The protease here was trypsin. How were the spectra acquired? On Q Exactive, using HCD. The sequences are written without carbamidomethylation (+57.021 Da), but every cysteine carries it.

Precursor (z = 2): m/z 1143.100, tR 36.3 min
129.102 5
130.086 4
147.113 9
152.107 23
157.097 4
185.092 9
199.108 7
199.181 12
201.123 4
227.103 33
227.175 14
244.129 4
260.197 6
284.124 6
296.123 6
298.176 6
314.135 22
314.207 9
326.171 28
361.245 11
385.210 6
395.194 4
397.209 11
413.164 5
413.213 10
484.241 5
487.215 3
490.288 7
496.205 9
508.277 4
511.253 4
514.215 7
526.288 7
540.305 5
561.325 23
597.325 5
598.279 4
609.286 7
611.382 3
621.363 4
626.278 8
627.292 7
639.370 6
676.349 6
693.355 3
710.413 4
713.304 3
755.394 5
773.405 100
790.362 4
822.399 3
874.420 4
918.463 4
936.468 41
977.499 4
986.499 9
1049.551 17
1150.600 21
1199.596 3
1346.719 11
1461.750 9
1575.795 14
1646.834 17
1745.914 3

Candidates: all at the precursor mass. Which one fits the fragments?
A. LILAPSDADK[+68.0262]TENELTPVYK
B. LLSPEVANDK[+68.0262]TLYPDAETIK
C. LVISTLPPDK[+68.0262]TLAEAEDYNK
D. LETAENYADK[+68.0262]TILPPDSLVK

B - LLSPEVANDK[+68.0262]TLYPDAETIK. How many b and y ions does each candidate match? 5 for A, 20 for B, 1 for C and 2 for D.

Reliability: 0.99
Marked peaks: y1-H2O 129.102, y1-NH3 130.086, y1 147.113, internal SP-CO 157.097, internal SP 185.092, internal PE-CO 199.108, a2 199.181, internal LS 201.123, internal PE 227.103, b2 227.175, y2 260.197, internal PDA 284.124, internal SPE-H2O 296.123, internal K[+68.0262]T 298.176, internal SPE 314.135, b3 314.207, internal PEV 326.171, y3 361.245, internal PEVA 397.209, internal PDAE 413.164, y4 490.288, internal PEVAN 511.253, internal PDAET 514.215, internal DK[+68.0262]TL 526.288, b5 540.305, y5 561.325, b6-H2O 621.363, internal PEVAND 626.278, b6 639.370, y6 676.349, b7 710.413, y7-H2O 755.394, y7 773.405, y8-H2O 918.463, y8 936.468, y17-H2O²⁺ 977.499, y17²⁺ 986.499, y9 1049.551, y10 1150.600, y11 1346.719, y12 1461.750, y13 1575.795, y14 1646.834